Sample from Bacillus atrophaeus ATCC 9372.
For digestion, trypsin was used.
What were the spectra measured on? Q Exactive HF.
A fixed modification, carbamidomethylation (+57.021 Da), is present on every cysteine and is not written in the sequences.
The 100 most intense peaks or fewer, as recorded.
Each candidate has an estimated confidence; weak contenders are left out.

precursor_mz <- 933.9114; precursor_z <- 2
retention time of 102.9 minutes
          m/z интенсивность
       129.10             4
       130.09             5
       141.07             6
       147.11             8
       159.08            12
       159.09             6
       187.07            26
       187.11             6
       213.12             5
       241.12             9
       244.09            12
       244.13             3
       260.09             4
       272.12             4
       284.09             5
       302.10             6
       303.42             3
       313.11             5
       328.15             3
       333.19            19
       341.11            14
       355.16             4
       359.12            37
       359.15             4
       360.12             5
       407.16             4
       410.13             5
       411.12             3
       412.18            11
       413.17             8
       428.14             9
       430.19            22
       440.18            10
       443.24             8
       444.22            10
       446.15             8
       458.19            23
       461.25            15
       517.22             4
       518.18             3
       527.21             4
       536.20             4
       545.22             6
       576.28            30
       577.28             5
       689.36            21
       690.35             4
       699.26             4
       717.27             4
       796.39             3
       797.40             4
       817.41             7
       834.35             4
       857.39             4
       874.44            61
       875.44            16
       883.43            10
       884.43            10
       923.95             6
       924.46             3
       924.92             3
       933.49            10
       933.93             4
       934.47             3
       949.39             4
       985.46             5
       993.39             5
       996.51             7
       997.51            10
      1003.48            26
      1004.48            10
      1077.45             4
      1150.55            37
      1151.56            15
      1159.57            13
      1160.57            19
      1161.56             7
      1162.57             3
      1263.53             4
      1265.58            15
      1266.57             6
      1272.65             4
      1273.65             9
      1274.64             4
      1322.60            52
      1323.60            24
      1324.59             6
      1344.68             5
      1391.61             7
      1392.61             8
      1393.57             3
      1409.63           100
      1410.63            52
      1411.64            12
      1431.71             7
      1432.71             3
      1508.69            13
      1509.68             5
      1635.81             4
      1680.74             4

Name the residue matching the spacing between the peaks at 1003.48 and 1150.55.
The spacing of 147.07 matches phenylalanine (F), whose residue mass is 147.07.

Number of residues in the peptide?
A total of 17 residues.

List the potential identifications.
GEGDVSGDFEGQLDQWK, almost certain, 99%

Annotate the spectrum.
y1 = 147.11; y2 = 333.19; y3 = 461.25; y4 = 576.28; y5 = 689.36; y6 = 817.41; y7 = 874.44; y8 = 1003.48; y9 = 1150.55; y10 = 1265.58; y11 = 1322.60; y12 = 1409.63; y13 = 1508.69; y15 = 1680.74; b2 = 187.07; b3 = 244.09; b4 = 359.12; b5 = 458.19; b6 = 545.22; b8 = 717.27; b10 = 993.39; y1-H2O = 129.10; y1-NH3 = 130.09; y3-H2O = 443.24; y3-NH3 = 444.22; y8-H2O = 985.46; y12-H2O = 1391.61; y12-NH3 = 1392.61; b4-H2O = 341.11; b5-H2O = 440.18; b6-H2O = 527.21; b8-H2O = 699.26; a2 = 159.08; a5 = 430.19; a6 = 517.22; internal-VS = 187.11; internal-VSG = 244.13; internal-SGD = 260.09; internal-GDV = 272.12; internal-EGD-H2O = 284.09; internal-EGD = 302.10; internal-GDVS = 359.15; internal-SGDF = 407.16; imm. W = 159.09; b4 13C = 360.12; y4 13C = 577.28; y7 13C = 875.44; y8 13C = 1004.48; y9 13C = 1151.56; y11 13C = 1323.60; y11 13C2 = 1324.59; y12 13C = 1410.63; y12 13C2 = 1411.64; y13 13C = 1509.68
Likely also present: QTGFSAIYLSGAAYTASR [z=2] - y8 = 796.39; y9 = 883.43; y10 = 996.51; y11 = 1159.57; y12 = 1272.65